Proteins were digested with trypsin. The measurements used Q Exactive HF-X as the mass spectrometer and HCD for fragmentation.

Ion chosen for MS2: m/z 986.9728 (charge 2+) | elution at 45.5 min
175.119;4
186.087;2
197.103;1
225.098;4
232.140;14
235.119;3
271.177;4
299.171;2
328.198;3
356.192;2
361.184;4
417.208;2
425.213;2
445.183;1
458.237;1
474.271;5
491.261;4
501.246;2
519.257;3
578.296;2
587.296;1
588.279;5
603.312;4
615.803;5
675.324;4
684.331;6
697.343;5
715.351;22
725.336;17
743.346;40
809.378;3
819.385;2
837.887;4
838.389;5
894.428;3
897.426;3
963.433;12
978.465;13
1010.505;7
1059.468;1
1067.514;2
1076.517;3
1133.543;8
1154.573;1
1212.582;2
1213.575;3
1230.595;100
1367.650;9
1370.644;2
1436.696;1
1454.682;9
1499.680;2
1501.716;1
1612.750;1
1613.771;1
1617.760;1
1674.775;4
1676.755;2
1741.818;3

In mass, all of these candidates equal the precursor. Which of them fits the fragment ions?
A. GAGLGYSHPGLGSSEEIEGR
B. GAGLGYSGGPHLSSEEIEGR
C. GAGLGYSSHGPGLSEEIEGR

Which one? A, GAGLGYSHPGLGSSEEIEGR. How many b and y ions match? 32 for A, 24 for B and 23 for C.

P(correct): 99%
Ions assigned: 175.12 = y1, 186.09 = b3, 197.10 = int(SH-CO), 225.10 = int(SH), 232.14 = y2, 235.12 = int(HP), 271.18 = a4, 299.17 = b4, 328.20 = a5, 356.19 = b5, 361.18 = y3, 445.18 = int(GYSH), 474.27 = y4, 491.26 = a6, 501.25 = b6-H2O, 519.26 = b6, 588.28 = b7-H2O, 603.31 = y5, 615.80 = y12++, 675.32 = y13-H2O++, 684.33 = y13++, 715.35 = a8, 725.34 = b8-H2O, 743.35 = b8, 809.38 = y15++, 819.39 = y7, 837.89 = y16++, 838.39 = y16++ M+1, 894.43 = y17++, 897.43 = b10, 963.43 = y9, 978.47 = parent-NH3++, 1010.51 = b11, 1067.51 = b12, 1076.52 = y10, 1133.54 = y11, 1154.57 = b13, 1212.58 = y12-H2O, 1213.58 = y12-NH3, 1230.60 = y12, 1367.65 = y13, 1370.64 = b15, 1436.70 = y14-H2O, 1454.68 = y14, 1499.68 = b16, 1612.75 = b17, 1617.76 = y15, 1674.78 = y16, 1741.82 = b18